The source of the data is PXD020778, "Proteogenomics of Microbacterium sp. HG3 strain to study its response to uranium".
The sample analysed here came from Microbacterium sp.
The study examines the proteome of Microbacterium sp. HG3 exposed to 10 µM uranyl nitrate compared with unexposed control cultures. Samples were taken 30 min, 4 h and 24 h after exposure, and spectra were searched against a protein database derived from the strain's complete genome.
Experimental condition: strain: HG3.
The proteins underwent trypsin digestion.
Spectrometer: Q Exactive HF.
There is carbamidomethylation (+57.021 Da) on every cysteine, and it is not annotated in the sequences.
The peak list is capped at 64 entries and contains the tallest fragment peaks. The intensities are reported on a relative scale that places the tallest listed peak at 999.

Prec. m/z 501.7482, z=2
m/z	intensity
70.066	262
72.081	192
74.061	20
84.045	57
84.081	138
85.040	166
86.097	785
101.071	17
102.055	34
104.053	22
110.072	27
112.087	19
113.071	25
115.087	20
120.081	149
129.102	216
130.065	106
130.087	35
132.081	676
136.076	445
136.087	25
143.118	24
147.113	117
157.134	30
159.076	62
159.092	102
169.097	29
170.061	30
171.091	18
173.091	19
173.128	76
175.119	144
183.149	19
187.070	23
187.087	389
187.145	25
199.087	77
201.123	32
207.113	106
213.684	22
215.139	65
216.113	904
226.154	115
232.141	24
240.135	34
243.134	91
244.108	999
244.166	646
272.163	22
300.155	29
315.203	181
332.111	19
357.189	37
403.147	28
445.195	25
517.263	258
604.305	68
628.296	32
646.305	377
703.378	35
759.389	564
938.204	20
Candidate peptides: {"GWIESDAPK": 0.50, "GWLESDAPK": 0.50}
I/L variants: identical fragment masses.
Neutral mass: 1001.482 Da
Labelled peaks for the first candidate:
70.07 imm(P)
84.05 imm(E-H2O)
84.08 imm(K-NH3)
86.10 imm(L/I)
102.06 imm(E)
129.10 y1-H2O+
130.09 y1-NH3+
147.11 y1+
159.08 int. DA-CO
159.09 imm(W)
169.10 int. AP
187.07 int. DA
215.14 int. IE-CO
216.11 a2+
226.15 y2-H2O+
243.13 int. IE
244.11 b2+
244.17 y2+
315.20 y3+
332.11 int. ESD
357.19 b3+
403.15 int. ESDA
445.20 int. IESD
517.26 y5+
628.30 y6-H2O+
646.31 y6+
759.39 y7+